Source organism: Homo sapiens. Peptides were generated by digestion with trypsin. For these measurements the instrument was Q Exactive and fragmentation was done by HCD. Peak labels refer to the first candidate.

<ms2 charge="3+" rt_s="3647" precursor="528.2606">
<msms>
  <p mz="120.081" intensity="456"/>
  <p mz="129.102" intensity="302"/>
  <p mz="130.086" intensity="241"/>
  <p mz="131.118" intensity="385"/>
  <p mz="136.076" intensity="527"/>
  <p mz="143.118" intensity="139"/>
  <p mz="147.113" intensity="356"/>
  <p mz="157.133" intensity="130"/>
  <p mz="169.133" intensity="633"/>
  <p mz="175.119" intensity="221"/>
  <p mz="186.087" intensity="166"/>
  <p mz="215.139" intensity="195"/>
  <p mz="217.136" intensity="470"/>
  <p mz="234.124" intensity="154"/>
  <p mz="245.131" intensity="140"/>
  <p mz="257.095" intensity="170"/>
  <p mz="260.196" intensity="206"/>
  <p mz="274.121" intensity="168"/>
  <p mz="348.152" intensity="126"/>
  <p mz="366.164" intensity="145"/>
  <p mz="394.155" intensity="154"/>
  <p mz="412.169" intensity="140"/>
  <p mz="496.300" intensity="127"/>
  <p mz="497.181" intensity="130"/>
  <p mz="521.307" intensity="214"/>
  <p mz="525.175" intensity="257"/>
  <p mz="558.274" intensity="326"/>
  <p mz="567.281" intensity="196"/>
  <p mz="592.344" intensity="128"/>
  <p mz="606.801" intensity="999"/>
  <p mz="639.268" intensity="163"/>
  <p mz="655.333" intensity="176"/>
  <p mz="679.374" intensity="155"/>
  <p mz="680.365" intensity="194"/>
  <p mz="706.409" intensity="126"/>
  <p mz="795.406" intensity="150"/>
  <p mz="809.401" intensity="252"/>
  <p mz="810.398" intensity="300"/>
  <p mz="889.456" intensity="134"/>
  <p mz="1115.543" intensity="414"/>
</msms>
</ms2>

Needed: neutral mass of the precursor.
1581.760 Da, i.e. (m/z − 1.00728) × 3.

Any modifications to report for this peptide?
Yes, this peptide carries carbamidomethylation on C2.

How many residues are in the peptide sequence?
It has 13 residues.

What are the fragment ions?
{"imm. Y": 136.076, "y1": 175.119, "b2": 274.121, "y4": 496.300, "y9++": 558.274, "y10++": 606.801, "y11++": 655.333, "y7": 889.456, "y9": 1115.543}

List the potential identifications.
LC(cam)PPPEETYALHR
Assignment confidence: 0.99

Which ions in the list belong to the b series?
b2.